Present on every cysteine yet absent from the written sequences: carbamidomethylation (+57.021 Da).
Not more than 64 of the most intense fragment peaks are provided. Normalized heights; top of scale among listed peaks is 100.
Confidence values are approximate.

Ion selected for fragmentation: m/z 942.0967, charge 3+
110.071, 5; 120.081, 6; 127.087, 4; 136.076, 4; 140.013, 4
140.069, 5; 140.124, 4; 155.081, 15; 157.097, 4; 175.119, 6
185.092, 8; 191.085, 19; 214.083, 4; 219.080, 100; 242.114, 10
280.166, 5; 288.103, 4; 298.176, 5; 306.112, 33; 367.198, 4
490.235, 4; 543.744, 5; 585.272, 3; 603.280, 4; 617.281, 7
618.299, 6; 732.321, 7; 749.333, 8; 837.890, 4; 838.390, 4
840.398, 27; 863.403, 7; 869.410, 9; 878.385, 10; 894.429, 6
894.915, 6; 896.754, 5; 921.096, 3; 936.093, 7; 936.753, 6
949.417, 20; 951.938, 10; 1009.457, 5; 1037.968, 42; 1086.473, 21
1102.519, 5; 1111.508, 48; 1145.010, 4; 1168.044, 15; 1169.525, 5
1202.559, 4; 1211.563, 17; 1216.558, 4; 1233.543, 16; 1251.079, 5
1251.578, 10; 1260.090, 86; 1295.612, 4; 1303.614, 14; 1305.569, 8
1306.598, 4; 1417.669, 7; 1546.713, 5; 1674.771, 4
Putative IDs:
* M(+15.99)ASPSLFGDDIQELAFHAEMQSNNR (99%)
Mods: oxidation on M1; Error: +3.2 ppm; Intensity explained: 86%; Bonds covered: 19 of 24; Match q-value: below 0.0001
Ion assignments:
y1	175.119
y4	490.235
y5	618.299
y6	749.333
y7	878.385
y8	949.417
y9	1086.473
y9++	543.744
y10	1233.543
y10++	617.281
y12	1417.669
y13	1546.713
y14	1674.771
y14++	837.890
y15++	894.429
y16++	951.938
y17++	1009.457
y18++	1037.968
y19++	1111.508
y21++	1211.563
y22++	1260.090
y22+++	840.398
y23++	1303.614
y23+++	869.410
b2	219.080
b3	306.112
b6	603.280
y6-NH3	732.321
y21-H2O++	1202.559
y22-H2O++	1251.079
y22-NH3++	1251.578
b2-CH4SO	155.081
b3-CH4SO	242.114
b3-H2O	288.103
b6-H2O	585.272
a2	191.085
p-H2O+++	936.093
internal SP-CO	157.097
internal SP	185.092
internal PSL-H2O	280.166
internal PSL	298.176
imm(H)	110.071
imm(F)	120.081
y14++ 13C	838.390

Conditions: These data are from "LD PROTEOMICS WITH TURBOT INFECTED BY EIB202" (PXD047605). Source species: Scophthalmus maximus. Liver homogenised in sucrose buffer, lipid droplets purified by ultracentrifugation and washing, proteins extracted; 4D label-free LC-MS/MS on Q Exactive HF. Sample conditions: material: liver lipid droplets; time: 48 hours post-injection; treatment: PBS injection (control). Protein digestion was performed with trypsin. Precursors were fragmented using HCD; instrument: Q Exactive HF.